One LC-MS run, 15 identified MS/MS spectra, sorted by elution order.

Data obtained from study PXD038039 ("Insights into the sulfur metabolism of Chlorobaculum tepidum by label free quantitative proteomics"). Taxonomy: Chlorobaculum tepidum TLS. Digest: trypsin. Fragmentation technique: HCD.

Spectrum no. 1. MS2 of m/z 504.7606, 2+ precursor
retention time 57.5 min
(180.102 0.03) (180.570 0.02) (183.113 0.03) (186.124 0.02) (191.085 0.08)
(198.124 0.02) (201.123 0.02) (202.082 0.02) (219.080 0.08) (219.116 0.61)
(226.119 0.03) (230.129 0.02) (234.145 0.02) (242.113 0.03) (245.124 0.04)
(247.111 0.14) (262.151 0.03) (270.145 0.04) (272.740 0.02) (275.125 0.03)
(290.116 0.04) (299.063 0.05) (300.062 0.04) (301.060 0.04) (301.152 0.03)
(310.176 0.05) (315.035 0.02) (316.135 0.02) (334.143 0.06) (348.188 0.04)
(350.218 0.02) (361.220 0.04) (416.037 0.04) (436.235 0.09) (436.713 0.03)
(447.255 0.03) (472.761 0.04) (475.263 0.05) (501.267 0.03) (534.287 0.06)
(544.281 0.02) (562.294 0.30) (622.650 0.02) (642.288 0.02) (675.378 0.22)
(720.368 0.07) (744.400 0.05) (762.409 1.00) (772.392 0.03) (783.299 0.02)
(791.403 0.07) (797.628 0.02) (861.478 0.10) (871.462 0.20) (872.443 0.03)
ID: M[Oxidation]VSISNVSR
Estimated confidence: 99%
Bonds covered: 7 of 8
Source protein: Elongation factor P (efp, Q8KG11)
Location: 1-9
Taxon: Chlorobaculum tepidum
Peak labels: 183.11 [b2-64]; 201.12 [SI internal]; 202.08 [SN internal]; 219.12 [a2]; 245.12 [y2-17]; 247.11 [b2]; 262.15 [y2]; 270.15 [b3-64]; 301.15 [SNV internal]; 316.14 [b3-18]; 334.14 [b3]; 361.22 [y3]; 472.76 [parent-64(2+)]; 475.26 [y4]; 544.28 [y5-18]; 562.29 [y5]; 675.38 [y6]; 744.40 [y7-18]; 762.41 [y7]; 861.48 [y8]
Probably co-isolated: M[Oxidation]AAWSVNSK, charge 2, m/z 505.24; its peaks: 219.08 [b2]; 234.15 [y2]; 290.12 [b3]; 348.19 [y3]; 447.26 [y4]; 534.29 [y5]; 720.37 [y6]; 791.40 [y7]

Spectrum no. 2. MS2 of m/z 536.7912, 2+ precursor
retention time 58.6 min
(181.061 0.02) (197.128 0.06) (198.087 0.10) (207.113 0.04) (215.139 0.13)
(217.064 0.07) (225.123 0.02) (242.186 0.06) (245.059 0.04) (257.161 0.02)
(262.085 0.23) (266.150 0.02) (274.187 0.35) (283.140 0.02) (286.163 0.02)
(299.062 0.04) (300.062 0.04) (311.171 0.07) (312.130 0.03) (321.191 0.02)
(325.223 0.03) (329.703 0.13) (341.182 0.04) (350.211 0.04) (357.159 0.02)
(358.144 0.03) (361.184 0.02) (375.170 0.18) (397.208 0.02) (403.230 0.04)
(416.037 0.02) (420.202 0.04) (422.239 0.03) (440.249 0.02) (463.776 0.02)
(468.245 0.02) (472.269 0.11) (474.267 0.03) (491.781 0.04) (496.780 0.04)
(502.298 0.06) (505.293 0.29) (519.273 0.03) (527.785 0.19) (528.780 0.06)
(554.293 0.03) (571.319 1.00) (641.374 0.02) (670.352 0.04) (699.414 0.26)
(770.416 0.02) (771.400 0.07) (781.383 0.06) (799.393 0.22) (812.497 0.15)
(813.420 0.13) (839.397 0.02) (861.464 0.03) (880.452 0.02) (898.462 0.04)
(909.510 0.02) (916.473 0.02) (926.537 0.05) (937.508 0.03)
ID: ELGDRVEVR
Estimated confidence: 99%
Bonds covered: 6 of 8
Source protein: Magnesium-protoporphyrin IX monomethyl ester oxidative cyclase, 66 kDa subunit (bchE, H2VFK1)
Location: 387-395
Taxon: Chlorobaculum tepidum
Peak labels: 215.14 [a2]; 225.12 [b2-18]; 257.16 [y2-17]; 274.19 [y2]; 321.19 [y5-17(2+)]; 329.70 [y5(2+)]; 403.23 [y3]; 472.27 [y8(2+)]; 502.30 [y4]; 527.79 [parent-18(2+)]; 641.37 [y5-17]; 670.35 [b6]; 771.40 [a7]; 781.38 [b7-18]; 799.39 [b7]; 813.42 [y7-17]; 880.45 [b8-18]; 898.46 [b8]

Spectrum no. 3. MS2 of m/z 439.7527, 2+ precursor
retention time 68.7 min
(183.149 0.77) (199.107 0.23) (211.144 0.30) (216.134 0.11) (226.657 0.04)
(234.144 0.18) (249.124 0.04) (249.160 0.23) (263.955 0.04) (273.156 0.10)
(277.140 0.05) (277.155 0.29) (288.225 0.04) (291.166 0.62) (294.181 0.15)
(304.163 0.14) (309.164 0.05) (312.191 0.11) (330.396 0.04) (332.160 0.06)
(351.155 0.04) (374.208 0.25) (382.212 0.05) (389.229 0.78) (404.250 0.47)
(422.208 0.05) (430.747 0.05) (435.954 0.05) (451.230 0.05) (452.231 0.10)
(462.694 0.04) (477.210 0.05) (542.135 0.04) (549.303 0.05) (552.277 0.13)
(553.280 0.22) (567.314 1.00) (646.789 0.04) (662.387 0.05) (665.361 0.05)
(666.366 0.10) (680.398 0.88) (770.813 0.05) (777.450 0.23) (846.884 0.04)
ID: TPLYIGSK
Estimated confidence: 99%
Bonds covered: 6 of 7
Source protein: Fructose-1,6-bisphosphatase class 1 (fbp, Q8KFG8)
Location: 312-319
Taxon: Chlorobaculum tepidum
Peak labels: 183.15 [PL-28 internal]; 199.11 [b2]; 211.14 [PL internal]; 216.13 [y2-18]; 234.14 [y2]; 249.16 [LY-28 internal]; 273.16 [y3-18]; 277.16 [LY internal]; 291.17 [y3]; 294.18 [b3-18]; 312.19 [b3]; 374.21 [PLY internal]; 389.23 [y7(2+)]; 404.25 [y4]; 430.75 [parent-18(2+)]; 549.30 [y5-18]; 567.31 [y5]; 662.39 [y6-18]; 680.40 [y6]; 777.45 [y7]

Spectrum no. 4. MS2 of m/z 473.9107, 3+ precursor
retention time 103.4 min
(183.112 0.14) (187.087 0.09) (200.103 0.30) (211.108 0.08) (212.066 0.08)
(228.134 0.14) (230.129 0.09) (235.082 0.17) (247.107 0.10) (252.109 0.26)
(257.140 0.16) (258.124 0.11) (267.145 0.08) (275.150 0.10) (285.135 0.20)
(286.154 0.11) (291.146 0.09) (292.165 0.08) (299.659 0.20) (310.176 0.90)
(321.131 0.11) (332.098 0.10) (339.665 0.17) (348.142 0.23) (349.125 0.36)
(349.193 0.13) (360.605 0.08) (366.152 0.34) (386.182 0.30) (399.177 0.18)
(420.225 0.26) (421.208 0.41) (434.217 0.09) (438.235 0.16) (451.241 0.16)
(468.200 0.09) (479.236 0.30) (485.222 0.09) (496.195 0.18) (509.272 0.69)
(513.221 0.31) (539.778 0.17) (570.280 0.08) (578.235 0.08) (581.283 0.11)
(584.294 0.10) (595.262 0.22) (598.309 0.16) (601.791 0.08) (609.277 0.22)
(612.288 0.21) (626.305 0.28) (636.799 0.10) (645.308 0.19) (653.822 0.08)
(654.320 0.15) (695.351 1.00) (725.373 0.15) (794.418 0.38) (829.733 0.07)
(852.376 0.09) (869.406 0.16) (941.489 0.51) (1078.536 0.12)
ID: LNNHFVWAQYK
Estimated confidence: 99%
Bonds covered: 9 of 10
Source protein: Uncharacterized protein (CT1804, Q8KBI3)
Location: 330-340
Taxon: Chlorobaculum tepidum
Peak labels: 200.10 [AQ internal]; 211.11 [b2-17]; 228.13 [b2]; 230.13 [WA-28 internal]; 252.11 [NH internal]; 257.14 [HF-28 internal]; 258.12 [WA internal]; 285.14 [HF internal]; 286.15 [VW internal]; 292.17 [y2-18]; 310.18 [y2]; 339.67 [y5-17(2+)]; 366.15 [NNH internal]; 386.18 [WAQ internal]; 399.18 [NHF internal]; 420.23 [y3-18]; 421.21 [y3-17]; 438.24 [y3]; 451.24 [a4]; 479.24 [b4]; 509.27 [y4]; 513.22 [NNHF internal]; 539.78 [y8(2+)]; 570.28 [HFVW internal]; 598.31 [a5]; 609.28 [b5-17]; 626.31 [b5]; 645.31 [y10-17(2+)]; 653.82 [y10(2+)]; 695.35 [y5]; 725.37 [b6]; 794.42 [y6]; 941.49 [y7]

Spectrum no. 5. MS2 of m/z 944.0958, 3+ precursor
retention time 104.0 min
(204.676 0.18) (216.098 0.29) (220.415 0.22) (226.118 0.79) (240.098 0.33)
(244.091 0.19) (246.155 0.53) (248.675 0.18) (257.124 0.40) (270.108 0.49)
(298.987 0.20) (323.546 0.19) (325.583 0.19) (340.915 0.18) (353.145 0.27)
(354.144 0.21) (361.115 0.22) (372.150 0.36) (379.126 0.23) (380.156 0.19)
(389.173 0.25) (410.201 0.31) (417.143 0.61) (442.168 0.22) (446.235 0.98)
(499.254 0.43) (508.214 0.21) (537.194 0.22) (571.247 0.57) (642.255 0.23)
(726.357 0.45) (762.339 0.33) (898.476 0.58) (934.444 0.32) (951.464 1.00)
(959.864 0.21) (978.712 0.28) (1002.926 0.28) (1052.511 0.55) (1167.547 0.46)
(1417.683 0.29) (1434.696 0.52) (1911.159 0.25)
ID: NEQQAPSPQPDGM[Oxidation]PAVDTPQGNNFFK
Estimated confidence: 90%
Bonds covered: 8 of 25
Source protein: histidine kinase (CT0531, Q8KF01)
Location: 10-35
Taxon: Chlorobaculum tepidum
Peak labels: 216.10 [a2]; 244.09 [b2]; 270.11 [PDG internal]; 354.14 [b3-18]; 372.15 [b3]; 410.20 [PSPQ internal]; 417.14 [PDGM[Oxidation] internal]; 571.25 [b5]; 642.26 [PQPDGM[Oxidation] internal]; 726.36 [y6]; 934.44 [y8-17]; 951.46 [y8]; 1052.51 [y9]; 1167.55 [y10]; 1417.68 [y13-17]; 1434.70 [y13]

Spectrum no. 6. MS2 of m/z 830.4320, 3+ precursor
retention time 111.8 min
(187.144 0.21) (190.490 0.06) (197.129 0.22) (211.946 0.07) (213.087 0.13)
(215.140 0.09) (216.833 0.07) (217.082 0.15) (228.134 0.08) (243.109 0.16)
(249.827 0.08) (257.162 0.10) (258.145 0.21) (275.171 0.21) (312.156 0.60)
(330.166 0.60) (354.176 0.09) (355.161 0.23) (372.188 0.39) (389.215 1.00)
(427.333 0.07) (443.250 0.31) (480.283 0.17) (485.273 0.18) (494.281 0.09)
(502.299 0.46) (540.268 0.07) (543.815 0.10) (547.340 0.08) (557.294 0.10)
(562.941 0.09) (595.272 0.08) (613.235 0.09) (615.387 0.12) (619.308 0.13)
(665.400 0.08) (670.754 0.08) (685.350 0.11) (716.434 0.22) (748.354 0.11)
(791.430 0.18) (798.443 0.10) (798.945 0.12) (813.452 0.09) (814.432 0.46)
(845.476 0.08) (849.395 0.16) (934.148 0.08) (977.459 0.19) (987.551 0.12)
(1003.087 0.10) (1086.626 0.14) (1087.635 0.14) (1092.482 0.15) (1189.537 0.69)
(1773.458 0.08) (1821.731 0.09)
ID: TLPPEKEPLPVVPDQTESEIDR
Estimated confidence: 90%
Bonds covered: 7 of 21
Source protein: Zinc metalloendopeptidase (CT0558, Q8KEX4)
Location: 147-168
Taxon: Chlorobaculum tepidum
Peak labels: 187.14 [a2]; 197.13 [b2-18]; 215.14 [b2]; 312.16 [VPD internal]; 330.17 [SEI internal]; 389.22 [b7-18(2+)]; 494.28 [b9-18(2+)]; 595.27 [y10(2+)]; 619.31 [y5]; 748.35 [y6]; 849.40 [y7]; 977.46 [y8]; 987.55 [b9-18]; 1092.48 [y9]; 1189.54 [y10]

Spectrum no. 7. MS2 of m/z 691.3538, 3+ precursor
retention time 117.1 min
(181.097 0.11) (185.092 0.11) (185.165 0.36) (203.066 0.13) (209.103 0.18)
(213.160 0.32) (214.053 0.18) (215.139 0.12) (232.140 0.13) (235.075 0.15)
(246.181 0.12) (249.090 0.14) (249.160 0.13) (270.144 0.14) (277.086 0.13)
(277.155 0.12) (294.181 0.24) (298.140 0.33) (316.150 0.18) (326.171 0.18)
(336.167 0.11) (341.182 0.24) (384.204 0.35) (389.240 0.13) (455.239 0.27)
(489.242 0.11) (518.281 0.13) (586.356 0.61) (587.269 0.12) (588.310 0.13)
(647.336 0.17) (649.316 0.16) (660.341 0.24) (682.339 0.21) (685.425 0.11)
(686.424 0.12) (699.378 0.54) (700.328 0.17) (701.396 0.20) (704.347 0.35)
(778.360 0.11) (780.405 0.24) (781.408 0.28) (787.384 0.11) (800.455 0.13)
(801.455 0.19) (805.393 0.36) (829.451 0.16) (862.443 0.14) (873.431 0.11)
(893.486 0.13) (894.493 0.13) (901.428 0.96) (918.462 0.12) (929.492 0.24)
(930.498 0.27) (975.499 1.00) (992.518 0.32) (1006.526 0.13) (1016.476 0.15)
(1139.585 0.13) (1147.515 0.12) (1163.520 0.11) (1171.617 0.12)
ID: DSLIDKDNPVGLTGEELEK
Estimated confidence: 99%
Bonds covered: 9 of 18
Source protein: Uncharacterized protein (CT0272, Q8KFQ0)
Location: 44-62
Taxon: Chlorobaculum tepidum
Peak labels: 203.07 [b2]; 298.14 [b3-18]; 316.15 [b3]; 389.24 [y3]; 518.28 [y4]; 704.35 [y6]; 787.38 [b7]; 805.39 [y7]; 873.43 [a8]; 901.43 [b8]; 975.50 [y9]; 1171.62 [y11]
Probably co-isolated: FVHAPEVITM[Oxidation]EDVPATAVK, charge 3, m/z 690.69; its peaks: 246.18 [y2]; 384.20 [b3]; 455.24 [b4]; 586.36 [y6]; 685.43 [y7]; 780.41 [b7]; 800.46 [y8]; 893.49 [b8]; 929.49 [y9]

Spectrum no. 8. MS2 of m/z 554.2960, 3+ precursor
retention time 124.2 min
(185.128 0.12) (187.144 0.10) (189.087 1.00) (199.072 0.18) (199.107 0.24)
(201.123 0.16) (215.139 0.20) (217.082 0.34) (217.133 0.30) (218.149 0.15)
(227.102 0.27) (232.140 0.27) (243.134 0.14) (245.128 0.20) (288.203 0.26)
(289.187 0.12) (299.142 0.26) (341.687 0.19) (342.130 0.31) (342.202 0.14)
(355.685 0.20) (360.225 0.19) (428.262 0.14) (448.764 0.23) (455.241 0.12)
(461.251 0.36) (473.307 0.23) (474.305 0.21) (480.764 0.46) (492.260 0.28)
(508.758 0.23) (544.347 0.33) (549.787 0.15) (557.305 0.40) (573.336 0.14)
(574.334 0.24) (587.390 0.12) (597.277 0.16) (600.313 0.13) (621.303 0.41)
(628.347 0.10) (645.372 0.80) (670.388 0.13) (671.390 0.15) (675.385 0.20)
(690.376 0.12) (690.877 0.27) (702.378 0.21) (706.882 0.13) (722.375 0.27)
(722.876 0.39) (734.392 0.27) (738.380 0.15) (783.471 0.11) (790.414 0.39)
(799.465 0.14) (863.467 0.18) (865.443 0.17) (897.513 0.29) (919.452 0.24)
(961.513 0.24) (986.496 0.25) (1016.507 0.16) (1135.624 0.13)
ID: KGQFLAPEDMALAAAK
Estimated confidence: 99%
Bonds covered: 12 of 15
Source protein: 3-deoxy-8-phosphooctulonate synthase (kdsA, Q8KG80)
Location: 137-152
Taxon: Chlorobaculum tepidum
Peak labels: 201.12 [y2-17]; 218.15 [y2]; 289.19 [y3]; 342.13 [PED internal]; 360.23 [y4]; 461.25 [b4]; 473.31 [y5]; 508.76 [y10(2+)]; 544.35 [y6]; 557.31 [b5-17]; 574.33 [b5]; 628.35 [b6-17]; 645.37 [b6]; 675.39 [y7]; 722.38 [b14(2+)]; 722.88 [b14(2+) iso1]; 738.38 [y14(2+)]; 790.41 [y8]; 919.45 [y9]; 986.50 [b9]; 1016.51 [y10]
Probably co-isolated: SEPFTHNLLELM[Oxidation]GR, charge 3, m/z 553.94; its peaks: 217.08 [b2]; 232.14 [y2]; 492.26 [y4]; 621.30 [y5]; 734.39 [y6]; 961.51 [y8]

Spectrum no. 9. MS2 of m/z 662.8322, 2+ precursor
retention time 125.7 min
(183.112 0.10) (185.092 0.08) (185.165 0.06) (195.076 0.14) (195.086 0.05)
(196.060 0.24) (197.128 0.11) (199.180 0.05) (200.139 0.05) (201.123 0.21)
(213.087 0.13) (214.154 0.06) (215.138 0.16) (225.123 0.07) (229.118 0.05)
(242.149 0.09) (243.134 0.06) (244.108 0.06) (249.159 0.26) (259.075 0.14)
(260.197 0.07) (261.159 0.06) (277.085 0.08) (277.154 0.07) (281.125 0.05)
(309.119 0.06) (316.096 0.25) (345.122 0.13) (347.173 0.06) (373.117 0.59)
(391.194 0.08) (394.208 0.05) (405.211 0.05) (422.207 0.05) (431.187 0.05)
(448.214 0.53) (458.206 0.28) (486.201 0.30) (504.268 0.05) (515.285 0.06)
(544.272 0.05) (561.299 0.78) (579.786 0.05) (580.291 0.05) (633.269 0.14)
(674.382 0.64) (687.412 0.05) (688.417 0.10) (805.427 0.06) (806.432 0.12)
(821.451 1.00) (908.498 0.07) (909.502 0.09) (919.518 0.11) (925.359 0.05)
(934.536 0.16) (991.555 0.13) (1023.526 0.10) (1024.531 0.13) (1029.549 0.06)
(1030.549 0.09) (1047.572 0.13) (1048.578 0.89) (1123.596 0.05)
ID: EM[Oxidation]GGLFILGSER
Estimated confidence: 99%
Bonds covered: 8 of 11
Source protein: Protein translocase subunit SecA (secA, Q8KD18)
Location: 671-682
Taxon: Chlorobaculum tepidum
Peak labels: 213.09 [b2-64]; 259.08 [b2-18]; 261.16 [LF internal]; 277.09 [b2]; 316.10 [b3-18]; 373.12 [b4-18]; 391.19 [y3]; 431.19 [y4-17]; 448.21 [y4]; 486.20 [b5-18]; 544.27 [y5-17]; 561.30 [y5]; 633.27 [b6-18]; 674.38 [y6]; 821.45 [y7]; 934.54 [y8]; 991.56 [y9]; 1048.58 [y10]

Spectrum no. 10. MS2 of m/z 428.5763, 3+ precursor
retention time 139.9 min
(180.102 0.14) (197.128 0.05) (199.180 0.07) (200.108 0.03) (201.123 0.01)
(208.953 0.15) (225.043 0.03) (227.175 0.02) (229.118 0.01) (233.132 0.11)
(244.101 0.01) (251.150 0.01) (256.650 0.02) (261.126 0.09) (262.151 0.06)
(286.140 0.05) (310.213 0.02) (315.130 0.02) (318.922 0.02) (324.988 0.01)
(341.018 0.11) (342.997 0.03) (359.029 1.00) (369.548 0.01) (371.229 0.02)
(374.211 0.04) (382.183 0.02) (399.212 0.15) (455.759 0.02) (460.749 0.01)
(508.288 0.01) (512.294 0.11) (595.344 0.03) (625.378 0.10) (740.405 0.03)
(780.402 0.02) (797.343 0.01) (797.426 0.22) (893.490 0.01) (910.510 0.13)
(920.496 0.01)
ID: IM[Oxidation]ILGDILHSR
Estimated confidence: 99%
Bonds covered: 8 of 10
Source protein: Aspartate carbamoyltransferase catalytic subunit (pyrB, Q8KBI7)
Location: 156-166
Taxon: Chlorobaculum tepidum
Peak labels: 197.13 [b2-64]; 200.11 [y3(2+)]; 233.13 [a2]; 256.65 [y4(2+)]; 261.13 [b2]; 262.15 [y2]; 286.14 [LGD internal]; 310.21 [b3-64]; 374.21 [b3]; 382.18 [y3-17]; 399.21 [y3]; 455.76 [y8(2+)]; 512.29 [y4]; 595.34 [b6-64]; 625.38 [y5]; 740.41 [y6]; 780.40 [y7-17]; 797.43 [y7]; 893.49 [y8-17]; 910.51 [y8]

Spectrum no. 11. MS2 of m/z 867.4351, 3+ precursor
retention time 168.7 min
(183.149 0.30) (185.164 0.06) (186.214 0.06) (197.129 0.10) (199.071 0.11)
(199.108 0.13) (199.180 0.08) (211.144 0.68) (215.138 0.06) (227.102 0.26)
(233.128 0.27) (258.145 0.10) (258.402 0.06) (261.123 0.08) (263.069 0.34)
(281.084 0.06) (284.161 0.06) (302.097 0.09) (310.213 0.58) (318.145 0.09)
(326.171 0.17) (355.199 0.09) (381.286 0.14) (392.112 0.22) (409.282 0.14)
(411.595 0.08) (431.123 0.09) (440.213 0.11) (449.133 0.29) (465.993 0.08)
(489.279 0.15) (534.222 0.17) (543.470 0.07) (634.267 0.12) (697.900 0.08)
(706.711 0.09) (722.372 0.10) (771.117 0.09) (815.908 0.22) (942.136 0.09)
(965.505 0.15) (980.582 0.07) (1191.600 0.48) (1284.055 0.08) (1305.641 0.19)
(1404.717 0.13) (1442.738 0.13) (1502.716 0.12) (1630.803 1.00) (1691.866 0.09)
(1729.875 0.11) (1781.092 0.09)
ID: M[Oxidation]DEGIPLVVPEVNPETIFDREGK
Estimated confidence: 90%
Bonds covered: 10 of 22
Source protein: Aspartate-semialdehyde dehydrogenase (asd, Q8KB62)
Location: 104-126
Taxon: Chlorobaculum tepidum
Peak labels: 199.07 [b2-64]; 263.07 [b2]; 302.10 [DEG internal]; 310.21 [PLV internal]; 326.17 [VPE internal]; 392.11 [b3]; 409.28 [PLVV internal]; 431.12 [b4-18]; 440.21 [PEVN internal]; 449.13 [b4]; 489.28 [y4]; 815.91 [y14(2+)]; 965.51 [y8]; 1191.60 [y10]; 1305.64 [y11]; 1404.72 [y12]; 1630.80 [y14]; 1729.88 [y15]

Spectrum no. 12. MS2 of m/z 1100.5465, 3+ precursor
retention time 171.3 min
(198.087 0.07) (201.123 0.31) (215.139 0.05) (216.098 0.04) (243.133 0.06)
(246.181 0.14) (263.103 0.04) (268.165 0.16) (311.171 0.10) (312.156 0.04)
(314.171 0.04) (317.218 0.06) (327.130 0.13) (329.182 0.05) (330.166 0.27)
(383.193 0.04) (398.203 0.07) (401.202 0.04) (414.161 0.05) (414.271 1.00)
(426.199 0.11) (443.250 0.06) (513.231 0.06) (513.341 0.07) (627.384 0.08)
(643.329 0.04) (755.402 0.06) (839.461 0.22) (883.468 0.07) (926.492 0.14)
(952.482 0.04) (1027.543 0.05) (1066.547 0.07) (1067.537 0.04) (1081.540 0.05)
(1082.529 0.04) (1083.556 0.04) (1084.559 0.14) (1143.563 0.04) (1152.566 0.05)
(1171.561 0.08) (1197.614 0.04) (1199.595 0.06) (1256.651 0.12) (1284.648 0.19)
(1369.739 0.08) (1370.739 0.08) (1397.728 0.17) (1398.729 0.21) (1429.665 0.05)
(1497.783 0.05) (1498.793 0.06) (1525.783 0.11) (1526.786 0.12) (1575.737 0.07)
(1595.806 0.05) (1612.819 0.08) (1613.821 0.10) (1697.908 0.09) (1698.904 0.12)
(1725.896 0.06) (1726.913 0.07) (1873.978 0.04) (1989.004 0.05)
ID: SLELAEGADRELLQSIFDNNGTSPDNVPAVK
Estimated confidence: 99%
Bonds covered: 19 of 30
Source protein: Isoprenyl synthetase (CT0256, Q8KFR6)
Location: 251-281
Taxon: Chlorobaculum tepidum
Peak labels: 198.09 [QS-18 internal]; 201.12 [b2]; 215.14 [LE-28 internal]; 216.10 [QS internal]; 243.13 [LE internal]; 246.18 [y2]; 263.10 [FD internal]; 268.17 [VPA internal]; 311.17 [NVP internal]; 312.16 [b3-18]; 314.17 [ELA internal]; 317.22 [y3]; 327.13 [PDN internal]; 329.18 [LQS internal]; 330.17 [b3]; 414.16 [SPDN internal]; 414.27 [y4]; 426.20 [PDNV internal]; 443.25 [b4]; 513.34 [y5]; 627.38 [y6]; 643.33 [b6]; 839.46 [y8]; 926.49 [y9]; 1027.54 [y10]; 1066.55 [y11-18]; 1067.54 [y11-17]; 1084.56 [y11]; 1143.56 [a11]; 1171.56 [b11]; 1256.65 [a12]; 1284.65 [b12]; 1369.74 [a13]; 1370.74 [a13 iso1]; 1397.73 [b13]; 1398.73 [b13 iso1]; 1497.78 [a14]; 1498.79 [a14 iso1]; 1525.78 [b14]; 1526.79 [b14 iso1]; 1612.82 [b15]; 1613.82 [b15 iso1]; 1697.91 [a16]; 1698.90 [a16 iso1]; 1725.90 [b16]; 1726.91 [b16 iso1]

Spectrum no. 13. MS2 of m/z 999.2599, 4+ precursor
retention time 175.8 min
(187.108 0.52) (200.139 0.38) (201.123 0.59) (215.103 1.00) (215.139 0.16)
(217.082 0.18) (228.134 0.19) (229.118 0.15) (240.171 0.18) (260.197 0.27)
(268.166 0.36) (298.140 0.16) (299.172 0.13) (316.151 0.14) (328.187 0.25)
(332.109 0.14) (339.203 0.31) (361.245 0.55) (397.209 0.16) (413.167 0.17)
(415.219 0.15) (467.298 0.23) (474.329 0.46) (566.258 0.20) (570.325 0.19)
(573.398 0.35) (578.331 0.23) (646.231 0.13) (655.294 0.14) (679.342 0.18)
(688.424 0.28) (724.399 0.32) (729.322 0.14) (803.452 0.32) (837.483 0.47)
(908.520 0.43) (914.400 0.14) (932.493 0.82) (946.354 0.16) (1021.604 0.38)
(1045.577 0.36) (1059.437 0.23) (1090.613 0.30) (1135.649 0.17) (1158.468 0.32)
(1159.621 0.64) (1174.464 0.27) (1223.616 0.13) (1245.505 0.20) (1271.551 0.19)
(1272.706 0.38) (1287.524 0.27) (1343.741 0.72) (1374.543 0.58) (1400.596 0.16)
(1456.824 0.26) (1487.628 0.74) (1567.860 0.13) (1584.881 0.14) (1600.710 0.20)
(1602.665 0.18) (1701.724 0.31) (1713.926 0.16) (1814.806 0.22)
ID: VDISEDENAYHLDAELPGIAKEQIALNIEDDVLTIK
Estimated confidence: 99%
Bonds covered: 19 of 35
Source protein: Heat shock protein, HSP20 family (CT0644, Q8KEP2)
Location: 30-65
Taxon: Chlorobaculum tepidum
Peak labels: 187.11 [a2]; 200.14 [AK internal]; 201.12 [IS internal]; 215.10 [b2]; 215.14 [LT internal]; 217.08 [SE internal]; 228.13 [LN internal]; 229.12 [DI internal]; 260.20 [y2]; 268.17 [LPG internal]; 298.14 [DIS-18 internal]; 299.17 [ALN internal]; 316.15 [DIS internal]; 328.19 [b3]; 332.11 [SED internal]; 339.20 [PGIA internal]; 361.25 [y3]; 397.21 [b4-18]; 415.22 [b4]; 467.30 [PGIAK internal]; 474.33 [y4]; 573.40 [y5]; 688.42 [y6]; 803.45 [y7]; 932.49 [y8]; 1045.58 [y9]; 1090.61 [y20(2+)]; 1159.62 [y10]; 1272.71 [y11]; 1343.74 [y12]; 1456.82 [y13]; 1567.86 [y14-17]; 1584.88 [y14]; 1701.72 [b15]; 1713.93 [y15]; 1814.81 [b16]

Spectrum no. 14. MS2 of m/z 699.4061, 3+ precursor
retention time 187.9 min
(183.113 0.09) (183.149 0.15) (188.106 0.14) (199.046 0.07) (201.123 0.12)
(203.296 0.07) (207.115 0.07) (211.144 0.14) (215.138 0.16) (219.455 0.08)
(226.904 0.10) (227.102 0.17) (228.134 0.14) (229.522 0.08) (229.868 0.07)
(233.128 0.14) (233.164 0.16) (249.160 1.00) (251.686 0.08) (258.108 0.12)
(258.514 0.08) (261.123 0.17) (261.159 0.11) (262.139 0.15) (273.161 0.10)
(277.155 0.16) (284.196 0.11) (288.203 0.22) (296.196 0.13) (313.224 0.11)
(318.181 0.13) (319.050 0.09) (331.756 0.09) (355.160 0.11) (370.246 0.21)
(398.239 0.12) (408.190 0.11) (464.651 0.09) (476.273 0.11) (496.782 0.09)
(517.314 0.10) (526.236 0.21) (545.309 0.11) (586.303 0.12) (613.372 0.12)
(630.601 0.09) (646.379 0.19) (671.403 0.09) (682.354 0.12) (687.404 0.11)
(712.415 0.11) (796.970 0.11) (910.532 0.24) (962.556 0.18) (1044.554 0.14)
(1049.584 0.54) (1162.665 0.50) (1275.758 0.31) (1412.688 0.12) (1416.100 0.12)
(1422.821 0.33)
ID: YLGGLGLFILSTSKGILTDK
Estimated confidence: 99%
Bonds covered: 10 of 19
Source protein: Small ribosomal subunit protein uS8 (rpsH, P59031)
Location: 96-115
Taxon: Chlorobaculum tepidum
Peak labels: 228.13 [LGG internal]; 249.16 [a2]; 262.14 [y2]; 277.16 [b2]; 284.20 [LGL internal]; 318.18 [GLF internal]; 476.27 [y4]; 646.38 [y6]; 796.97 [y15(2+)]; 910.53 [y18(2+)]; 962.56 [y9]; 1049.58 [y10]; 1162.67 [y11]; 1275.76 [y12]; 1422.82 [y13]

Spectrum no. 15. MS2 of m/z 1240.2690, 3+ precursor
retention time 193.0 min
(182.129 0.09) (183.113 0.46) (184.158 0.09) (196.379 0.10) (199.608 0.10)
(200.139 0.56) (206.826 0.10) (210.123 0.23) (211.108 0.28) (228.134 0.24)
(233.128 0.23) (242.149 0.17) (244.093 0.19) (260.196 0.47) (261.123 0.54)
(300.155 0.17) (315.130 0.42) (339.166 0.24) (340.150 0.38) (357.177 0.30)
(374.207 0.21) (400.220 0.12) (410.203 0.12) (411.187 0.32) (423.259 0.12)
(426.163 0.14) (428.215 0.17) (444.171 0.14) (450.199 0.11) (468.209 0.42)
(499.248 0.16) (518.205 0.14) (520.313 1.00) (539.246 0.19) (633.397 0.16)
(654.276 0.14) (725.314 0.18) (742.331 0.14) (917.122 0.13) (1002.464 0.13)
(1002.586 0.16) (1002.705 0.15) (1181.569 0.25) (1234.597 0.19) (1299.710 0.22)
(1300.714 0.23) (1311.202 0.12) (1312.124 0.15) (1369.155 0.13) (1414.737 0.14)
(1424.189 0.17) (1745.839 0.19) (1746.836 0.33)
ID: QVEAGADAIQIFDSWASALSEDDYREFALPYIK
Estimated confidence: 90%
Bonds covered: 12 of 32
Source protein: Uroporphyrinogen decarboxylase (hemE, Q8KAW2)
Location: 193-225
Taxon: Chlorobaculum tepidum
Peak labels: 200.14 [a2]; 210.12 [b2-18]; 211.11 [b2-17]; 228.13 [b2]; 233.13 [PY-28 internal]; 242.15 [IQ internal]; 244.09 [GAD internal]; 260.20 [y2]; 261.12 [PY internal]; 300.16 [VEA internal]; 315.13 [AGAD internal]; 339.17 [b3-18]; 340.15 [b3-17]; 357.18 [b3]; 374.21 [LPY internal]; 400.22 [a4]; 410.20 [b4-18]; 411.19 [b4-17]; 423.26 [y3]; 428.22 [b4]; 468.21 [b5-17]; 520.31 [y4]; 539.25 [b6-17]; 633.40 [y5]; 654.28 [b7-17]; 725.31 [b8-17]; 742.33 [b8]; 1234.60 [parent-17(3+)]; 1299.71 [y10]; 1300.71 [y10 iso1]; 1312.12 [y22(2+)]; 1414.74 [y11]; 1424.19 [y24-17(2+)]; 1745.84 [y14]; 1746.84 [y14 iso1]